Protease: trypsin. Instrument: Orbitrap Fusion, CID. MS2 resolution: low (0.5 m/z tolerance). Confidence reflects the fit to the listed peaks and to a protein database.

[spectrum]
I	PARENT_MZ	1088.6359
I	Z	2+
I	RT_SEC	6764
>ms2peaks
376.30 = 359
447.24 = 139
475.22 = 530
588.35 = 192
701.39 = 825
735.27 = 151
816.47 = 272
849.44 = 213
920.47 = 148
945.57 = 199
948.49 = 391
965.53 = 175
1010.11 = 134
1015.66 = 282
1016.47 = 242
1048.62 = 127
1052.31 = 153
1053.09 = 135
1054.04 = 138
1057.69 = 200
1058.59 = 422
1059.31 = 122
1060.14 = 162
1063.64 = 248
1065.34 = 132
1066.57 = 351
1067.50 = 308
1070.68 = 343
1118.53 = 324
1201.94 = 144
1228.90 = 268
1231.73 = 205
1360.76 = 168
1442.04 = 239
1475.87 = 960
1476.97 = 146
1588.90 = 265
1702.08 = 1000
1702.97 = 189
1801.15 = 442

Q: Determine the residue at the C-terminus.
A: It is lysine (K).

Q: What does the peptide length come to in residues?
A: 16 residues in total.

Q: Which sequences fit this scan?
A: [TMT6plex]-GSTPYGGVK[Acetyl]LEDLIVK[TMT6plex] (99%)

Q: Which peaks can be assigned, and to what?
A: y1 = 376.30, a3 = 447.24, b3 or y2 = 475.22, y3 = 588.35, y4 = 701.39, b5 = 735.27, y5 = 816.47, b7 = 849.44, a8 = 920.47, y6 = 945.57, b8 = 948.49, y7 = 1058.59, b9 = 1118.53, y8 = 1228.90, b10 = 1231.73, b11 = 1360.76, y11 = 1442.04, b12 = 1475.87, b12 13C = 1476.97, b13 = 1588.90, y13 = 1702.08, y13 13C = 1702.97, b15 = 1801.15

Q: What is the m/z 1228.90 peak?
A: m/z 1228.90 is labelled y8, which refers to the last 8 residues (KLEDLIVK), charge 1+.

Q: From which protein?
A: Acetyl-CoA acetyltransferase, mitochondrial (ACAT1, P24752), residues 166 to 181.

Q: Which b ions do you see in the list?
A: b5, b7, b8, b9, b10, b11, b12, b13 and b15.

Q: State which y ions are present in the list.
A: y1, y3, y4, y5, y6, y7, y8, y11 and y13.